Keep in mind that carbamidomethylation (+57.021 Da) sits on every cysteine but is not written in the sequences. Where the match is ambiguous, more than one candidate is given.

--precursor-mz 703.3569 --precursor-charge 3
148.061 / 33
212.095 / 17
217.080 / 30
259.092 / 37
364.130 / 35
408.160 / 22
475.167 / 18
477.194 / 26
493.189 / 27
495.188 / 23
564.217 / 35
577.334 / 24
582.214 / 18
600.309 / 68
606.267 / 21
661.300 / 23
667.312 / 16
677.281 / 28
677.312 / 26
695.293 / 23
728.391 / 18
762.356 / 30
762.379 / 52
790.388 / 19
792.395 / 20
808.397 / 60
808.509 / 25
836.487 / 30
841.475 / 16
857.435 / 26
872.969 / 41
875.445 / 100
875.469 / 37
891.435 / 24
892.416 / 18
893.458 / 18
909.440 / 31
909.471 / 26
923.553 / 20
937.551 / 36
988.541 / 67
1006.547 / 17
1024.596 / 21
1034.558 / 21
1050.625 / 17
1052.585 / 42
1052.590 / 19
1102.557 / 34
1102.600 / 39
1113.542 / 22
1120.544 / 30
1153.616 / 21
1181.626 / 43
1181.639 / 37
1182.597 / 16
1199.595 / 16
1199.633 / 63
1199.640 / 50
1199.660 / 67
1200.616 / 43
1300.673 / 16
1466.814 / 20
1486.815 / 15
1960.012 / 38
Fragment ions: [(148.06, "y1"), (217.08, "internal ES"), (259.09, "y2-H2O"), (364.13, "y3"), (408.16, "internal PM[Oxidation]Y"), (475.17, "y4-H2O"), (495.19, "b4"), (564.22, "b5-H2O"), (582.21, "b5"), (600.31, "y10(2+)"), (606.27, "y5"), (667.31, "a6"), (695.29, "b6"), (762.36, "y6"), (790.39, "b7-H2O"), (808.40, "b7"), (857.44, "y7-H2O"), (872.97, "b15(2+)"), (875.45, "y7"), (891.44, "b8-H2O"), (909.44, "b8"), (988.54, "y8"), (1102.56, "y9"), (1120.54, "b10"), (1181.63, "y10-H2O"), (1182.60, "y10-NH3"), (1199.63, "y10"), (1300.67, "y11")]
Proposed peptides:
#1 SPM[Oxidation]YSIITPNILRLESEE | 0.98
PTMs: oxidation on M3
Measured neutral mass: 2107.049 Da
Residues the ladder does not order: S1-Y4, L14-E15, S16-E17

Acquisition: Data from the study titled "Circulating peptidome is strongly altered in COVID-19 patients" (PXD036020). The sample analysed here came from Homo sapiens. Recorded for this sample: material: citrate plasma; extract: peptides (anion exchange enrichment, C18 SPE); clinical group: SARS-CoV-2 negative control. Digestion: none; peptides measured without protease treatment. Instrument used: Q Exactive Plus.